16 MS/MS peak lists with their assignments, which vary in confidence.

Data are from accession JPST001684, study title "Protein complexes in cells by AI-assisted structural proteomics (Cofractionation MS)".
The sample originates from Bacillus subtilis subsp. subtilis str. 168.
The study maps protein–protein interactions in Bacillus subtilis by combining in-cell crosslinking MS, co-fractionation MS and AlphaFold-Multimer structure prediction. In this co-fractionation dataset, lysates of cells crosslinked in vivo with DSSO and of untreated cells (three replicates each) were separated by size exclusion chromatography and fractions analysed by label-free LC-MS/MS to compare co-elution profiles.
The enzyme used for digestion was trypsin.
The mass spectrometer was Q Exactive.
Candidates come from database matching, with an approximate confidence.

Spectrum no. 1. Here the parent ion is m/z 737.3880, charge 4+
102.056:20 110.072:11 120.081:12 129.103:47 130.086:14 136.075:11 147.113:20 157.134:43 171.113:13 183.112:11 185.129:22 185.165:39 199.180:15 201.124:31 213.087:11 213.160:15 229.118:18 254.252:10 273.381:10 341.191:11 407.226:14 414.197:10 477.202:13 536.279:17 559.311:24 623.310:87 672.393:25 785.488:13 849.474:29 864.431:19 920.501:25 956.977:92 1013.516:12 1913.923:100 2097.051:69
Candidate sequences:
1) VIKTEEERFHETLNEGLAILSEM[Oxidation]IK at M+1 0.90
Explained intensity: 77%
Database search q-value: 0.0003
Protein's organism: Bacillus subtilis
Identified fragments: 956.977: b16(2+); 623.310: y5; 2097.051: b18; 129.103: y1-H2O; 157.134: internal LA-CO; 185.165: a2; 201.124: internal LS; 849.474: y7; 672.393: y6-CH4SO; 920.501: y8; 559.311: y5-CH4SO; 185.129: internal LA; 147.113: y1; 102.056: Imm-E; 536.279: y4; 213.160: b2; 130.086: y1-NH3; 407.226: y3; 171.113: internal GL; 477.202: internal LSEM[Oxidation]; 120.081: Imm-F; 1013.516: b17(2+); 183.112: internal LS-H2O; 110.072: Imm-H; 414.197: internal LNEG

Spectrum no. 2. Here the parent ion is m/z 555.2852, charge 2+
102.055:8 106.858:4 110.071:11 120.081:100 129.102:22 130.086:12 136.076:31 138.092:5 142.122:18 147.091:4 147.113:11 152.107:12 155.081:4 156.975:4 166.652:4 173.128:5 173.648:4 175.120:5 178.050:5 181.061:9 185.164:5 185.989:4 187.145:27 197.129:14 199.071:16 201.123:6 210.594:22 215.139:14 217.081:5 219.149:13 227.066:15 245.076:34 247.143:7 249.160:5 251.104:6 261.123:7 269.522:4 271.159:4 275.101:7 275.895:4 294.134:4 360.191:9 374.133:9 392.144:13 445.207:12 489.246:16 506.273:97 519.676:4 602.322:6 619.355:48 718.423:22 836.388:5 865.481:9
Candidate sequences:
1) EDFVLPGYR[Methyl] 0.60
Identified fragments: 120.081: Imm-F; 506.273: y4; 619.355: y5; 245.076: b2; 136.076: Imm-Y; 718.423: y6; 489.246: y4-NH3; 227.066: b2-H2O; 392.144: b3; 219.149: internal FV-CO; 374.133: b3-H2O; 102.055: a1; 247.143: internal FV; 602.322: y5-NH3; 217.081: a2; 155.081: internal PG

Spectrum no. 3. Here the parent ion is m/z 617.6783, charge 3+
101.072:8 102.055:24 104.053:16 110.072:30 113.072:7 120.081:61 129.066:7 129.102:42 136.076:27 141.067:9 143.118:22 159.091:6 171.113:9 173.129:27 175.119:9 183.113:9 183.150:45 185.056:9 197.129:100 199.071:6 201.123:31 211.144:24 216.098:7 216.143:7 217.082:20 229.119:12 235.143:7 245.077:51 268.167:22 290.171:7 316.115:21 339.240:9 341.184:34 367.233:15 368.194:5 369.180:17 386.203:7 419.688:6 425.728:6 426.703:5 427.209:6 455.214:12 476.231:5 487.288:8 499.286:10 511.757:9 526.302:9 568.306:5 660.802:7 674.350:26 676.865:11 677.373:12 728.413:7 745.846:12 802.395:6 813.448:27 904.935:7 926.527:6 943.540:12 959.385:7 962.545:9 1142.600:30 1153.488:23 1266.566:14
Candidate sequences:
1) QSGIIPISELSSLHVE[Methyl]K 0.90
Error: -1.0 ppm
Explained intensity: 24%
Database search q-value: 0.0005
Protein's organism: Bacillus subtilis
Identified fragments: 129.102: y1-H2O; 1142.600: y10; 110.072: Imm-H; 813.448: y7; 102.055: Imm-E; 369.180: b4-NH3; 677.373: y12(2+) 13C; 676.865: y12(2+); 499.286: b5; 526.302: y4; 101.072: a1; 290.171: y2; 386.203: b4; 216.098: b2; 199.071: b2-NH3; 926.527: y8; 368.194: b4-H2O

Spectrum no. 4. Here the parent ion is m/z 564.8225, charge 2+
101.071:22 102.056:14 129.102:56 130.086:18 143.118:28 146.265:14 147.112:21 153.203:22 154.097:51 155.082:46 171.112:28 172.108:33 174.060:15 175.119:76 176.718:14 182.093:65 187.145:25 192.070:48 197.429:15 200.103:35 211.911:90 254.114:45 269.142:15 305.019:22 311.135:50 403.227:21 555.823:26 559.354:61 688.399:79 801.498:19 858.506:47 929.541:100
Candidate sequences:
1) QAAGLEVTAIR 0.99
Error: +0.5 ppm
Explained intensity: 58%
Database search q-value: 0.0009
Protein's organism: Bacillus subtilis
Specificity: one end was not made by the enzyme
Identified fragments: 929.541: y9; 688.399: y6; 175.119: y1; 182.093: b2-H2O; 559.354: y5; 311.135: b4-NH3; 858.506: y8; 254.114: b3-NH3; 200.103: b2; 172.108: a2; 171.112: internal GL; 143.118: internal GL-CO; 555.823: precursor-H2O(2+); 101.071: a1; 102.056: Imm-E

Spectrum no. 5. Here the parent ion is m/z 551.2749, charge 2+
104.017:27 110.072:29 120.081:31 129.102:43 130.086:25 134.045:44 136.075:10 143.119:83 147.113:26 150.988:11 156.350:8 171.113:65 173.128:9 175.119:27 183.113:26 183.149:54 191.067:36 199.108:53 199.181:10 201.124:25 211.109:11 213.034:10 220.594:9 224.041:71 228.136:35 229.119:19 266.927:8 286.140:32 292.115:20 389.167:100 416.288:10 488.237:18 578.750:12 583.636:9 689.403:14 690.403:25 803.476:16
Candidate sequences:
1) GIDLSQVPTGD 0.99
Error: +0.3 ppm
Explained intensity: 37%
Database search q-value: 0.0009
Protein's organism: Bacillus subtilis
Specificity: one end was not made by the enzyme
Identified fragments: 389.167: y4; 143.119: a2; 171.113: b2; 134.045: y1; 191.067: y2; 286.140: b3; 292.115: y3; 488.237: y5

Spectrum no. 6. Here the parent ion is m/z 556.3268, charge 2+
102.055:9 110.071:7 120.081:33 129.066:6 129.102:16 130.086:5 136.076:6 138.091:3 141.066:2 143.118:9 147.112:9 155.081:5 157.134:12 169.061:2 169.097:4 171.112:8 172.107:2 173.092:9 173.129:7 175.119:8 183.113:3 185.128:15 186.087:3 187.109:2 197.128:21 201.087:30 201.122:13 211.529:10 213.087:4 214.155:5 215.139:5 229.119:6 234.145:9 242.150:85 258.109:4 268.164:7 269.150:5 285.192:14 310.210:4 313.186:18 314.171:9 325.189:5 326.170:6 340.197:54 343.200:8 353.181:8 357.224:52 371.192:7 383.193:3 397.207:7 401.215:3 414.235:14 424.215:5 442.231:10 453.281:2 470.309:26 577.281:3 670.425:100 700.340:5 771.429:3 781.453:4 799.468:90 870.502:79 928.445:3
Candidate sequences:
1) AGLAEISLPAR[Methyl] 0.75
Identified fragments: 670.425: y6; 799.468: y7; 242.150: b3; 870.502: y8; 340.197: y3-NH3; 357.224: y3; 201.087: internal AE; 470.309: y4; 313.186: b4; 185.128: internal LA; 414.235: a5; 285.192: a4; 201.122: internal IS; 157.134: internal LA-CO; 442.231: b5; 102.055: Imm-E; 143.118: internal GL-CO; 314.171: internal LAE; 173.092: internal AE-CO; 171.112: internal GL; 371.192: internal GLAE; 173.129: internal IS-CO; 129.066: b2; 214.155: a3; 424.215: b5-H2O; 169.097: internal PA; 781.453: y7-H2O; 183.113: internal IS-H2O; 453.281: y4-NH3; 172.107: y1-NH3

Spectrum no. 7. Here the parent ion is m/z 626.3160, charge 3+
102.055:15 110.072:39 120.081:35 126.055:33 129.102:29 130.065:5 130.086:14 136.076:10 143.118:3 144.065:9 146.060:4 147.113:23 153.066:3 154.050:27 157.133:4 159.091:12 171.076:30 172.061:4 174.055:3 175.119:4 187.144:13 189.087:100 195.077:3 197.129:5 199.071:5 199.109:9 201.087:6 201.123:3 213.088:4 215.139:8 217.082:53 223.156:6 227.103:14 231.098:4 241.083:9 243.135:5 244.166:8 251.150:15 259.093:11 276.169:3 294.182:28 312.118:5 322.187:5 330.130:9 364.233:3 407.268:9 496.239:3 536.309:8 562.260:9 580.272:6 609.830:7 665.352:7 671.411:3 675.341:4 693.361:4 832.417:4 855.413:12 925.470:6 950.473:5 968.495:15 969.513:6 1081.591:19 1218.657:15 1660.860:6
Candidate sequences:
1) SEEEAIHLLW[Trp->Kynurenin]EEIFK 0.90
Error: +0.4 ppm
Explained intensity: 65%
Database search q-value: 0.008
Protein's organism: Bacillus subtilis
Identified fragments: 189.087: a2; 217.082: b2; 110.072: Imm-H; 120.081: Imm-F; 129.102: y1-H2O; 294.182: y2; 147.113: y1; 1081.591: y8; 251.150: internal IH; 1218.657: y9; 102.055: Imm-E; 130.086: y1-NH3; 159.091: Imm-W; 259.093: internal EE; 330.130: internal EEA; 407.268: y3; 241.083: internal EE-H2O; 215.139: internal EI-CO; 536.309: y4; 665.352: y5; 609.830: y9(2+); 1660.860: y13; 201.087: internal EA; 223.156: internal IH-CO; 243.135: internal EI; 322.187: internal AIH; 312.118: internal EEA-H2O; 199.071: b2-H2O; 231.098: internal EE-CO; 276.169: y2-H2O; 364.233: internal IHL

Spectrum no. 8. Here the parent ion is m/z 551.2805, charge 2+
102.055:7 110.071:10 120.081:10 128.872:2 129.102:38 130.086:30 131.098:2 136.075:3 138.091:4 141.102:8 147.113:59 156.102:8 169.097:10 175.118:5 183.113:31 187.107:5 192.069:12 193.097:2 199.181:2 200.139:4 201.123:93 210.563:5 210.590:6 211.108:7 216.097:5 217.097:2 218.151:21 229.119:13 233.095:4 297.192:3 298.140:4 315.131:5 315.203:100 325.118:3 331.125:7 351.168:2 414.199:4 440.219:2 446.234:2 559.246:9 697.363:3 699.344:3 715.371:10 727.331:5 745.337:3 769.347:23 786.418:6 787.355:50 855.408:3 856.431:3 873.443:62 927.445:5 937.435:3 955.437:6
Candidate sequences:
1) EVSAERDPAK 0.99
Error: +0.2 ppm
Explained intensity: 77%
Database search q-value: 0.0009
Protein's organism: Bacillus subtilis
Specificity: one end was not made by the enzyme
Identified fragments: 315.203: y3; 201.123: a2; 873.443: y8; 147.113: y1; 787.355: b7; 129.102: y1-H2O; 130.086: y1-NH3; 769.347: b7-H2O; 218.151: y2; 229.119: b2; 169.097: internal PA; 715.371: y6; 141.102: internal PA-CO; 102.055: a1; 211.108: b2-H2O; 955.437: b9; 786.418: y7; 187.107: internal VS; 298.140: b3-H2O; 200.139: y2-H2O; 697.363: y6-H2O; 856.431: y8-NH3; 937.435: b9-H2O; 297.192: y3-H2O

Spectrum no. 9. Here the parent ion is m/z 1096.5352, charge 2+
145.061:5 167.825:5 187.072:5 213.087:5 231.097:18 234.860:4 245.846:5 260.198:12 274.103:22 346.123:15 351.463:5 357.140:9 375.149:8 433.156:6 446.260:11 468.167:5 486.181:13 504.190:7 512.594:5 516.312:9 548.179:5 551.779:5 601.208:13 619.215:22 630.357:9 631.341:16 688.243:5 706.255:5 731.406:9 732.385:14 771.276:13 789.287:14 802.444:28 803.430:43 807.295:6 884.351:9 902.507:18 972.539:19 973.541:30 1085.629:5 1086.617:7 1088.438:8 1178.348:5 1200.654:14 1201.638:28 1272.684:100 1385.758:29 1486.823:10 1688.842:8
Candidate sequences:
1) SGETEDSTIADIAVATN[Deamidated]AGQIK 0.55
2) SGETEDSTIADIAVATNAGQ[Deamidated]IK 0.40
Same sequence; the site is what is uncertain.
Protein's organism: Bacillus subtilis
Identified fragments for the leading candidate: 1272.684: y13; 803.430: y8; 973.541: y10; 1385.758: y14; 1201.638: y12; 619.215: b6; 274.103: b3; 231.097: internal ET; 902.507: y9; 631.341: y6; 346.123: internal TED; 732.385: y7; 789.287: b8-H2O; 601.208: b6-H2O; 486.181: b5-H2O; 260.198: y2; 1486.823: y15; 357.140: b4-H2O; 516.312: y5; 1688.842: y17; 1088.438: b11-H2O; 375.149: b4; 1086.617: y11; 504.190: b5; 433.156: internal TEDS; 807.295: b8; 187.072: internal GE; 706.255: b7; 213.087: internal ET-H2O; 145.061: b2; 688.243: b7-H2O

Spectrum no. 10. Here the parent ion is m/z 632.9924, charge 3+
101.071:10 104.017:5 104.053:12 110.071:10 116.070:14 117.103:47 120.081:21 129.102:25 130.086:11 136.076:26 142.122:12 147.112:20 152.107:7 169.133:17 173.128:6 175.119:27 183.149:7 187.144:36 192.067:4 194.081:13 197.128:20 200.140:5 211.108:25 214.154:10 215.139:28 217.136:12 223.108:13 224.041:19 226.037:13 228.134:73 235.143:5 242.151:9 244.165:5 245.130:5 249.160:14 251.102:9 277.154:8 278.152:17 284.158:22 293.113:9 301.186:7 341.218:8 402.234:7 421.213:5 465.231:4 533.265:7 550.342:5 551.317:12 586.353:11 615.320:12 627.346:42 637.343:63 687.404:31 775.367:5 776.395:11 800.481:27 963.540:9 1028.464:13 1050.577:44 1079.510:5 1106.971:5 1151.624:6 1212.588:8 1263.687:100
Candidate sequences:
1) VQLMGGVALHDGNIAE[Methyl]MK 0.35
Identified fragments: 228.134: b2; 129.102: y1-H2O; 211.108: y3(2+); 147.112: y1; 278.152: y2; 1028.464: y9; 104.053: Imm-M; 776.395: y7; 130.086: y1-NH3; 101.071: Imm-Q; 110.071: Imm-H; 341.218: b3; 1212.588: y11; 421.213: y3; 200.140: a2

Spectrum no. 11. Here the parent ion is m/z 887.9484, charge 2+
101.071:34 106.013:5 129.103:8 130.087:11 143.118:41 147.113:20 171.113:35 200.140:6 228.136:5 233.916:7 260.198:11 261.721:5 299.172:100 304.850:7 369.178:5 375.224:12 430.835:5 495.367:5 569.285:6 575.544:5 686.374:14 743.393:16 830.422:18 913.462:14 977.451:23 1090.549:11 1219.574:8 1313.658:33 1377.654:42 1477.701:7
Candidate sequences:
1) GIQVGTEIM[Oxidation]SGPE[Methyl]ADIK 0.85
Error: +0.2 ppm
Explained intensity: 90%
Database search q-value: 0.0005
Protein's organism: Bacillus subtilis
Identified fragments: 299.172: b3; 1377.654: y13; 143.118: a2; 171.113: b2; 101.071: Imm-Q; 1313.658: y13-CH4SO; 977.451: y9; 147.113: y1; 830.422: y8; 743.393: y7; 686.374: y6; 913.462: y9-CH4SO; 375.224: y3; 1090.549: y10; 260.198: y2; 130.087: y1-NH3; 1219.574: y11; 129.103: y1-H2O; 200.140: internal QV-CO; 369.178: internal GPE[Methyl]A; 228.136: internal QV

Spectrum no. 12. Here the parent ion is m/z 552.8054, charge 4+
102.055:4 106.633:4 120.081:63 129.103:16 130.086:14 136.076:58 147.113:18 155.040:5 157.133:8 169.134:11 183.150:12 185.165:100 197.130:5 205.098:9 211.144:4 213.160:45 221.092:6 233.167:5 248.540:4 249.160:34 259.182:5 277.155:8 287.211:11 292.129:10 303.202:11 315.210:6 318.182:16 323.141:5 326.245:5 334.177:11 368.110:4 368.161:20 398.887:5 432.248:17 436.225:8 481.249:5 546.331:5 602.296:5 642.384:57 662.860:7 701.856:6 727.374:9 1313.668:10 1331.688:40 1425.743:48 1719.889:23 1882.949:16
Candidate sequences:
1) LVIYGFLAPVVNELPIEGVK + a calcium ion in place of two protons (+37.947 Da) (site open) 0.90
Protein's organism: Bacillus subtilis
Identified fragments: 185.165: a2; 120.081: Imm-F; 136.076: Imm-Y; 642.384: y6; 213.160: b2; 1331.688: y12; 249.160: internal IY-CO; 1719.889: y16; 368.161: internal YGF; 147.113: y1; 432.248: y4; 129.103: y1-H2O; 1882.949: y17; 318.182: internal GFL; 130.086: y1-NH3; 183.150: internal LP-CO; 169.134: internal PV-CO; 303.202: y3; 334.177: internal IYG; 1313.668: y12-H2O; 205.098: internal GF; 277.155: internal IY; 221.092: internal YG; 701.856: y13(2+); 197.130: internal PV; 546.331: b5; 326.245: b3; 211.144: internal LP; 102.055: Imm-E

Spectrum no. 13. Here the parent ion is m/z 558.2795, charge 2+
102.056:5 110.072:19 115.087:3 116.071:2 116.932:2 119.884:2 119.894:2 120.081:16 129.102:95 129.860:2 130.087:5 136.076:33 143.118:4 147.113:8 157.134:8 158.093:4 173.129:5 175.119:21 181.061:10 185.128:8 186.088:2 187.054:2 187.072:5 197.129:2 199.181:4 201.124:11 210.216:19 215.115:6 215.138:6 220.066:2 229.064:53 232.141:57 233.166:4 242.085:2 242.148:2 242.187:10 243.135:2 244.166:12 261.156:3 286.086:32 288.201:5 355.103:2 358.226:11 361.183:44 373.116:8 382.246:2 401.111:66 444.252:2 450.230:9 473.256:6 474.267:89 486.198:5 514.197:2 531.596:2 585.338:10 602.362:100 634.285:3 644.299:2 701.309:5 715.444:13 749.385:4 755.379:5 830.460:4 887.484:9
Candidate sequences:
1) MN[Ammonia-loss]GDIKIEGR 0.70
Identified fragments: 602.362: y5; 474.267: y4; 401.111: b4; 232.141: y2; 229.064: b2; 361.183: y3; 286.086: b3; 175.119: y1; 715.444: y6; 358.226: y6(2+); 242.187: internal IK; 585.338: y5-NH3; 373.116: a4; 215.115: y2-NH3; 215.138: internal IE-CO; 486.198: a5; 102.056: Imm-E; 755.379: b7; 187.072: internal EG; 158.093: y1-NH3; 243.135: internal IE; 444.252: y8(2+); 514.197: b5

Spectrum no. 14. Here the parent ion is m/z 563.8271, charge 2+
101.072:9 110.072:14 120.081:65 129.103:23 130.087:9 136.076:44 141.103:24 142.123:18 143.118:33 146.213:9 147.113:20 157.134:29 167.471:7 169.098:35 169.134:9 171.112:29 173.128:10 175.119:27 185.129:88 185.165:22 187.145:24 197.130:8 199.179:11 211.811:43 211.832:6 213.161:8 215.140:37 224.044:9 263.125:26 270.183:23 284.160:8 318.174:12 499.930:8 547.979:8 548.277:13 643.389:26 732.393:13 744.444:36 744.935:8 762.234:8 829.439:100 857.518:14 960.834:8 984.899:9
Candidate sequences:
1) IAIPALTEE[Methyl]R 0.75
2) IAIPALTE[Methyl]ER 0.15
Same sequence; the site is what is uncertain.
Protein's organism: Bacillus subtilis
Identified fragments for the leading candidate: 829.439: y7; 185.129: b2; 157.134: a2; 175.119: y1; 732.393: y6; 548.277: y4; 318.174: y2

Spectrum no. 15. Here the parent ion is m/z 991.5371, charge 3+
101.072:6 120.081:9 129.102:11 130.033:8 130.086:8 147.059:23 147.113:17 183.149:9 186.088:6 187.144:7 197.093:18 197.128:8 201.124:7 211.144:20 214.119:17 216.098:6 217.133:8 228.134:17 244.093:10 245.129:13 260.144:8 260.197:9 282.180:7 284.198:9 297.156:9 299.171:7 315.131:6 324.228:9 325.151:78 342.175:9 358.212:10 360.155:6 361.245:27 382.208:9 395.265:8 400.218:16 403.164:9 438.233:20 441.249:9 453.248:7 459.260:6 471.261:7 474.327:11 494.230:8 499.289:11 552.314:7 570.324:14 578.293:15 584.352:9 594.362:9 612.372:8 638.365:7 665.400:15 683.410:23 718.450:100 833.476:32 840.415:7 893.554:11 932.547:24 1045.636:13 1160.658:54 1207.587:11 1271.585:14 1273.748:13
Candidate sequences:
1) VIATGGLAPLIANESDC[+71.0371]IDIVDPFLTLK at M+3 0.85
Protein's organism: Bacillus subtilis
Identified fragments: 718.450: y6; 1160.658: y10; 833.476: y7; 361.245: y3; 932.547: y8; 683.410: b8; 211.144: internal PL; 147.113: y1; 228.134: internal GGL; 665.400: b8-H2O; 245.129: internal PF; 1273.748: y11; 1045.636: y9; 893.554: b10; 129.102: y1-H2O; 474.327: y4; 499.289: b6; 244.093: internal NE; 358.212: internal PFL; 594.362: b7-H2O; 120.081: Imm-F; 260.197: y2; 324.228: internal PLI; 284.198: b3; 183.149: internal PL-CO; 403.164: internal DC[+71.0371]I; 217.133: internal PF-CO; 395.265: internal LAPL; 612.372: b7; 130.086: y1-NH3; 282.180: internal LAP; 299.171: internal IAN; 360.155: internal DPF; 186.088: internal AN; 459.260: internal PFLT; 315.131: internal ANE; 216.098: internal TGG

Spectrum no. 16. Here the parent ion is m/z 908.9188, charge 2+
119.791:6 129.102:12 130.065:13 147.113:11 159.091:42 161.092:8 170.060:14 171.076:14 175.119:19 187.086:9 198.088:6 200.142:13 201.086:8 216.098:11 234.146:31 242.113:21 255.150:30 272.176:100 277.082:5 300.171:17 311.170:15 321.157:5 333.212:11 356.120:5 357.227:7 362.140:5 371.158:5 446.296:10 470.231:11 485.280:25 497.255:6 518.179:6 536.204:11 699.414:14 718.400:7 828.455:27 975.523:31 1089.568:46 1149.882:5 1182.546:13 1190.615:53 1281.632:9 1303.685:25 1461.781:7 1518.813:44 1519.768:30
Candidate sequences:
1) TSAEM[Oxidation]VDWYE[Methyl]ELVSK 0.45
2) TSAEM[Oxidation]VDWYEE[Methyl]LVSK 0.45
Same sequence; the site is what is uncertain.
Protein's organism: Bacillus subtilis
Identified fragments for the leading candidate: 159.091: Imm-W; 234.146: y2; 242.113: b3-H2O; 171.076: b2-H2O; 1182.546: y9; 129.102: y1-H2O; 333.212: y3; 536.204: b5; 147.113: y1; 446.296: y4; 1281.632: y10; 161.092: a2; 718.400: y6; 362.140: internal M[Oxidation]VD; 371.158: b4-H2O